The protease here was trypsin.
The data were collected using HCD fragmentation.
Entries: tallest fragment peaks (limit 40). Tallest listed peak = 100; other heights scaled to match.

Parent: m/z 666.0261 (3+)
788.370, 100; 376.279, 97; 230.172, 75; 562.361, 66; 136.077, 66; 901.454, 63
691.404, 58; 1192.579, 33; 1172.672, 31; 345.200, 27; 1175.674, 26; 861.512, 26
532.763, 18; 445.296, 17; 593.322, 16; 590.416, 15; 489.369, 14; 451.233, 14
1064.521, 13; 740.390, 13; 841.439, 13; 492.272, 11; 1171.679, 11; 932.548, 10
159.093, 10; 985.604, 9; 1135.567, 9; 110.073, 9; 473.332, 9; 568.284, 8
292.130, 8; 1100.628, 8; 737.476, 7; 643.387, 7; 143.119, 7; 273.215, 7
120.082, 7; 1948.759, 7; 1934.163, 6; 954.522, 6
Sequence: (+229.16)-ENAEDIYAGIEWK(+229.16) (prob. 99%)
Modified residues: a TMT 6/10/11-plex tag on the N-terminus and a TMT 6/10/11-plex tag on K13 | Elemental formula: C85[13C]8H140N18[15N]2O28 | Calculated monoisotopic mass: 1995.0355 Da | Matched intensity: 66% | Backbone bonds with an ion: 8 of 12 | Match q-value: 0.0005 | Measured neutral mass: 1995.056 Da | Residues the ladder does not order: E1-D5
Explained peaks:
y1 +K(+229.16) 376.279
y2 +W 562.361
y3 +E 691.404
y5 +GI 861.512
y6 +A 932.548
b5 788.370
b6 +I 901.454
b7 +Y 1064.521
b8 +A 1135.567
b9 +G 1192.579
internal YAG 292.130
Imm-Y 136.077
Imm-W 159.093
tag ion 230.172